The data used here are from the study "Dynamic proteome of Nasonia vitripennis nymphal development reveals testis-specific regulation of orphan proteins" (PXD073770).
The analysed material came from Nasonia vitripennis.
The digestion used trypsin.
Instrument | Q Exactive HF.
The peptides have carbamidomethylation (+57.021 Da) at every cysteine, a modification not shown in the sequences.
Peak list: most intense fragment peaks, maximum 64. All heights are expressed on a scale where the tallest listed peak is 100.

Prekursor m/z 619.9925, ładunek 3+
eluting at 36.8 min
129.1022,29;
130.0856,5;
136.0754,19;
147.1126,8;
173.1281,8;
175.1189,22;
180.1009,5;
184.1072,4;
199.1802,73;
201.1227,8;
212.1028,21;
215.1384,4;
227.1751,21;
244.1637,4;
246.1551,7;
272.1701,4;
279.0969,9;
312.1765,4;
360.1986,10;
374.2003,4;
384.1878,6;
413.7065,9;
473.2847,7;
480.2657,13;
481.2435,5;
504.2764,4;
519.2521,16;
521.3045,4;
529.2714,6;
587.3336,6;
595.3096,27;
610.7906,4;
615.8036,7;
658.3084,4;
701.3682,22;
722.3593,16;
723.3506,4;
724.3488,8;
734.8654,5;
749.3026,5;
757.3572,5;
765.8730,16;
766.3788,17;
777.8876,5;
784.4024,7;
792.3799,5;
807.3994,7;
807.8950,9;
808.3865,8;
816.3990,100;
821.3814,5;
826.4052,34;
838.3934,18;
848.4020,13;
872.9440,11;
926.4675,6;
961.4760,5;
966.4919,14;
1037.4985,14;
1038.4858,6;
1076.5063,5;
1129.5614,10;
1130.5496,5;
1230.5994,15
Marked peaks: {"y1": 175.1189, "y2": 312.1765, "y4": 595.3096, "y5": 724.3488, "y6": 838.3934, "y7": 966.4919, "y8": 1129.5614, "y9": 1230.5994, "y9++": 615.8036, "y12++": 722.3593, "y13++": 765.8730, "y14++": 816.3990, "y15++": 872.9440, "b2": 227.1751, "y13-NH3++": 757.3572, "y14-H2O++": 807.3994, "a2": 199.1802, "internal VT-CO": 173.1281, "internal VT": 201.1227, "internal IT": 215.1384, "immonium Y": 136.0754, "y13++ iso1": 766.3788, "y14-H2O++ iso1": 807.8950}
Candidate peptides:
  IITSGGVTYKNEPWHR	firm, 99%
Modified residues: none
Formula: C84H128N24O24
Precursor error: +1.3 ppm
Share of listed intensity explained: 56%
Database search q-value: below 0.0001